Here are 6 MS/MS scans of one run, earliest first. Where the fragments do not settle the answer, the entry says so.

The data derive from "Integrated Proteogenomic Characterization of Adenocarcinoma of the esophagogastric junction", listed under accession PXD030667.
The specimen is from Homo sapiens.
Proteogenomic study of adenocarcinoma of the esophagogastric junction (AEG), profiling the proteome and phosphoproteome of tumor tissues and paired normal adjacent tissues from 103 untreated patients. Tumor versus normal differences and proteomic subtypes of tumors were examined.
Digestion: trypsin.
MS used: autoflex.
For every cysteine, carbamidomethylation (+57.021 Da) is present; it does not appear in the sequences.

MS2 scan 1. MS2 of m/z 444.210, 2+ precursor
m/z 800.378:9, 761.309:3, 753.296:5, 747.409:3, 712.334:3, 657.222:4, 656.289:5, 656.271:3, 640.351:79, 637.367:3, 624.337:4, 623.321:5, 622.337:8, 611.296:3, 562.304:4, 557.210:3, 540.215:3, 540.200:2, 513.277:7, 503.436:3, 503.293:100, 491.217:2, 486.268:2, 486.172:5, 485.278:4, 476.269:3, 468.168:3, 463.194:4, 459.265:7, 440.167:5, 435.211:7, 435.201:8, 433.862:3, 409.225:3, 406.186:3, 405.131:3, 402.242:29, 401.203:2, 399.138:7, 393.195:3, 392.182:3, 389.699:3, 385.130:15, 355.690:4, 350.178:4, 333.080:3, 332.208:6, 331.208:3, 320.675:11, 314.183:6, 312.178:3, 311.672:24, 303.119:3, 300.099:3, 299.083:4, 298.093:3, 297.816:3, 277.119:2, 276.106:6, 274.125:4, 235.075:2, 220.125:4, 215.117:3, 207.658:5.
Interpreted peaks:
- 331.21: y3 +VGR
- 402.24: y4 +A
- 503.29: y5 +T
- 640.35: y6 +H
- 320.68: y6^2+
- 800.38: y7 +C
- 385.13: b3 +SCH
- 486.17: b4 +T
- 557.21: b5 +A
- 656.29: b6 +V
- 215.12: y2-NH3
- 314.18: y3-NH3
- 485.28: y5-H2O
- 486.27: y5-NH3
- 622.34: y6-H2O
- 623.32: y6-NH3
- 311.67: y6-H2O^2+
- 392.18: y7-NH3^2+
- 468.17: b4-H2O
- 435.21: p-H2O^2+
- 298.09: CH internal
Rank 1: SCHTAVGR
Posterior probability: 90%
Elemental formula: C34H58N14O12S; Explained intensity: 67%; Stretches of unproven order: G7-R8

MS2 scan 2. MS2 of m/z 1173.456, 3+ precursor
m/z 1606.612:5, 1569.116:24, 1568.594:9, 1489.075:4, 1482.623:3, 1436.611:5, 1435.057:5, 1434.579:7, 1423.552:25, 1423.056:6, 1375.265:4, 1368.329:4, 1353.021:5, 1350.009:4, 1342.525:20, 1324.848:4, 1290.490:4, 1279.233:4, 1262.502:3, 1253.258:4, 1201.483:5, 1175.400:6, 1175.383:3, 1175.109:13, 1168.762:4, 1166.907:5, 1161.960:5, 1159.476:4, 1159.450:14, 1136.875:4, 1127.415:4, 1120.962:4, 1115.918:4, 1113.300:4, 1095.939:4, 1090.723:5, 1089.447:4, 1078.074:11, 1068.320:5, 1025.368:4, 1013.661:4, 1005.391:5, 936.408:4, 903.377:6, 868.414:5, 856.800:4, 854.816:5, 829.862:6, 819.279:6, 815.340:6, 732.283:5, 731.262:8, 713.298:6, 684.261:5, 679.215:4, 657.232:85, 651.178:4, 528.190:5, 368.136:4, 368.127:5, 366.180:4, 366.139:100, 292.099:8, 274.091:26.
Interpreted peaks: no ion series assigned
Rank 1: no confident match

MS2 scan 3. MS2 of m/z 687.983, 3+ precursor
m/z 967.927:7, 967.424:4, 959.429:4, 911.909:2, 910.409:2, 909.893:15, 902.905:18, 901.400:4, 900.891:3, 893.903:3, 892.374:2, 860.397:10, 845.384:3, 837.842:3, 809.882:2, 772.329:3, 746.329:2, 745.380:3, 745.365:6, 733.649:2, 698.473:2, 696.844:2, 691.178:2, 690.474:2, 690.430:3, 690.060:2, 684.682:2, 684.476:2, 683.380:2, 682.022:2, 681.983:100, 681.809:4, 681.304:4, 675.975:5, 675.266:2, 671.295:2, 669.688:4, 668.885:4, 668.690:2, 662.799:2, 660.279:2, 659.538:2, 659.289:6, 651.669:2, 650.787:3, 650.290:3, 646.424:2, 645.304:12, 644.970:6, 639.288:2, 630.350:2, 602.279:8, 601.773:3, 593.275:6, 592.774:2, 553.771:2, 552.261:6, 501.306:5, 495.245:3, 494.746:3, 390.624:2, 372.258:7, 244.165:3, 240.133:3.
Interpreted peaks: no ion series assigned
Rank 1: no confident match

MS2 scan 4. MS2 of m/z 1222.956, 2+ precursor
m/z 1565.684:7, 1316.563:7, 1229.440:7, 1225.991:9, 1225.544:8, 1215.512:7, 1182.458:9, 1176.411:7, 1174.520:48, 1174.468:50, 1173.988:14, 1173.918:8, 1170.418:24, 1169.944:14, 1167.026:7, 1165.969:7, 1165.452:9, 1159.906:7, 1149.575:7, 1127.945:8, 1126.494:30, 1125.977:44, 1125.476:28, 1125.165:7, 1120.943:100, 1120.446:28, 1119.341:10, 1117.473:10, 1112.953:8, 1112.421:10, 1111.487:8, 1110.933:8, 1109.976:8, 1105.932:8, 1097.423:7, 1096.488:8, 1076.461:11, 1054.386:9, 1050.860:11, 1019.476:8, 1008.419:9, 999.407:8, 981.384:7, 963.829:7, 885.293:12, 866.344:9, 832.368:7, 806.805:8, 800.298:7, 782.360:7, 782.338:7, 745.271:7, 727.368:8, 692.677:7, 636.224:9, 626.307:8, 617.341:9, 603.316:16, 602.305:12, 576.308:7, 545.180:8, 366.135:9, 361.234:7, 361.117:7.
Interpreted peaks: no ion series assigned
Rank 1: unknown

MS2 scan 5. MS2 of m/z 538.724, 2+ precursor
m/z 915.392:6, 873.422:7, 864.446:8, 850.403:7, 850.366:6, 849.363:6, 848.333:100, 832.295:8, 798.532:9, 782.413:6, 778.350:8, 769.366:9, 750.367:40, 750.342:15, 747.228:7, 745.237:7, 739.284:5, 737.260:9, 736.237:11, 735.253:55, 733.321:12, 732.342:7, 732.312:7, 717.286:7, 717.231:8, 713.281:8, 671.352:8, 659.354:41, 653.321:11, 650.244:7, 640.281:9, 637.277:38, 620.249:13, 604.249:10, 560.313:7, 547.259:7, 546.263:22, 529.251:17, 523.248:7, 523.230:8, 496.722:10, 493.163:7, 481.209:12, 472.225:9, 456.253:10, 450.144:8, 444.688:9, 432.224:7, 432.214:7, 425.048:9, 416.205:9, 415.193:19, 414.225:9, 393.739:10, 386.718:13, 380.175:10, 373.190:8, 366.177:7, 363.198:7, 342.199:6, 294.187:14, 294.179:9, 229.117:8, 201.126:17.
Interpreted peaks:
- 294.18: y2 +FK
- 735.25: y5 +NCS[+79.9663]
- 848.33: y6 +L
- 481.21: y7^2+ +L
- 229.12: b2 +DL
- 342.20: b3 +L
- 363.20: y3-H3PO4
- 523.23: y4-H3PO4
- 637.28: y5-H3PO4
- 717.23: y5-H2O
- 432.22: y7-H3PO4^2+
Rank 1: DLLNCS[+79.9663]FK
Posterior probability: 95%
Elemental formula: C43H70N11O17PS; Explained intensity: 32%; Stretches of unproven order: N4-S6, F7-K8

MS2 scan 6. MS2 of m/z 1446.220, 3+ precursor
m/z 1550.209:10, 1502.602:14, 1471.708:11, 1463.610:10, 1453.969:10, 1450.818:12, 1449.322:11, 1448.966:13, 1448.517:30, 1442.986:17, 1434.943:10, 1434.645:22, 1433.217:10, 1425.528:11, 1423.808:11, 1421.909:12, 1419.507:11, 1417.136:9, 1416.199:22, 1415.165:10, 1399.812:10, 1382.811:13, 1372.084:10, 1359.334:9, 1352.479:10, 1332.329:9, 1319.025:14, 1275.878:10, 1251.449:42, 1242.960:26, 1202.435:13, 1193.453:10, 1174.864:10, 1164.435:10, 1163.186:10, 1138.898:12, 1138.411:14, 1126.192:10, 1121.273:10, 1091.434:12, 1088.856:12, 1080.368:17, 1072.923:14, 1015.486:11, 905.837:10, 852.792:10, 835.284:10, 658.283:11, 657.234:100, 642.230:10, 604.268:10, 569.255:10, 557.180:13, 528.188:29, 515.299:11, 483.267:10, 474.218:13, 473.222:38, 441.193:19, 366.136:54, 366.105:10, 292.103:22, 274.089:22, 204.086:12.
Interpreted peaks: no ion series assigned
Rank 1: unidentified